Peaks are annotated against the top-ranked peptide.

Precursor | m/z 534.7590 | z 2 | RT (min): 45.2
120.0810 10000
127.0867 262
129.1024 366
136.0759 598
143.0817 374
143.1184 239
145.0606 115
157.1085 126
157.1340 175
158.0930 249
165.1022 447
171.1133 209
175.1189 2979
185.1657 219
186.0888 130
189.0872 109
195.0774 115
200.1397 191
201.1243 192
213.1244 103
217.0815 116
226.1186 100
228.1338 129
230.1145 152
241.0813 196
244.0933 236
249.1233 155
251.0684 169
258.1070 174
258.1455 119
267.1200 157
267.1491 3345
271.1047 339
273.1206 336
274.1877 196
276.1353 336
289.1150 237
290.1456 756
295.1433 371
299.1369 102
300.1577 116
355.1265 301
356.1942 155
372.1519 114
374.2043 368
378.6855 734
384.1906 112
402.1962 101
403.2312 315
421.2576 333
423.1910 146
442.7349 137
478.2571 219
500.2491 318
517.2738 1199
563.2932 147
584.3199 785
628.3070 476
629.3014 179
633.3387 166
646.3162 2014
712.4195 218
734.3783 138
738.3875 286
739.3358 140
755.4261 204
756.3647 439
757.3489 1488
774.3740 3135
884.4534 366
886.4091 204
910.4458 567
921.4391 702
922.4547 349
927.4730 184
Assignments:
mz,ion
120.0810,F immonium
267.1491,a2
774.3740,y6
175.1189,y1
646.3162,y5
757.3489,y6-NH3
517.2738,y4
290.1456,y2
378.6855,y6-H2O++
921.4391,y7
628.3070,y5-H2O
756.3647,y6-H2O
295.1433,b2
273.1206,y2-NH3
276.1353,internal-FQ
500.2491,y4-NH3
403.2312,y3
158.0930,y1-NH3
244.0933,internal-EN
200.1397,internal-NI-CO
258.1070,internal-QE
230.1145,internal-QE-CO
228.1338,internal-NI
157.1085,y1-H2O
372.1519,internal-QEN
Assignment: FFQENIDR [confident]
Molecular formula: C48H69N13O15
Error: -0.2 ppm
Share of listed intensity explained: 73%
Backbone bonds with an ion: 7 of 7
Protein match: MMS19 nucleotide excision repair protein (PTSG_05025, F2U9A6)
Organism: Salpingoeca rosetta
Order not fixed by the main ion series: none

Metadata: The study examines the function and protein binding partners of the bacterial sulfonolipid IOR-1A, an inhibitor of rosette formation in the choanoflagellate Salpingoeca rosetta. Synthetic photoaffinity IOR probes were applied to live cells or lysates of S. rosetta and of the bacteria Algoriphagus machipongonensis and Echinicola pacifica. After UV crosslinking, probe-bound proteins were enriched and identified by chemical proteomics. Protease: trypsin.